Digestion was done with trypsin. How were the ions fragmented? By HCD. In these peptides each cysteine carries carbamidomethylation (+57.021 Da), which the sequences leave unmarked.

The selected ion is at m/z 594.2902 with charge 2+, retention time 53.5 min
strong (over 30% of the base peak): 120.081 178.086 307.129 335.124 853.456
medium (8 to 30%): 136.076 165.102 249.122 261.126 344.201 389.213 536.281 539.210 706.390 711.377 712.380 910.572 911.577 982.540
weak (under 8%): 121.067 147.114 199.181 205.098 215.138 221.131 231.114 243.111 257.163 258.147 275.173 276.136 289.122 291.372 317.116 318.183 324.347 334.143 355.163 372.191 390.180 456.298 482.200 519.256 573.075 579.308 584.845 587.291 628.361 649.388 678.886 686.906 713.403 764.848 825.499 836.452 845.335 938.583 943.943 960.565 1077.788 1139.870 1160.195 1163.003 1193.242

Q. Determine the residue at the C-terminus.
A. K, that is, lysine.

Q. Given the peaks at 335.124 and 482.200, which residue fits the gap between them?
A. For a gap of 147.076, the match is phenylalanine (F), with residue mass 147.068.

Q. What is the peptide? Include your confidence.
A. (ac)-YEFGIFNQK (prob. 99%)

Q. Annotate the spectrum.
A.
120.081 Imm-F
136.076 Imm-Y
147.114 y1+
178.086 a1+
205.098 internal FG
243.111 internal NQ
257.163 y2-H2O+
258.147 y2-NH3+
275.173 y2+
307.129 a2+
317.116 b2-H2O+
318.183 internal FGI
335.124 b2+
372.191 y3-NH3+
389.213 y3+
390.180 internal FNQ
482.200 b3+
519.256 y4-NH3+
536.281 y4+
539.210 b4+
706.390 y6+
853.456 y7+

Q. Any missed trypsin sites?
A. No.

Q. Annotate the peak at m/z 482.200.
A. The peak at m/z 482.200 is the ion b3+, which here means the first 3 residues (YEF), charge 1+.

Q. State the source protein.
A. Glycogen phosphorylase, brain form (PYGB, P11216), residues 162 to 170 (shared; other genes: 1).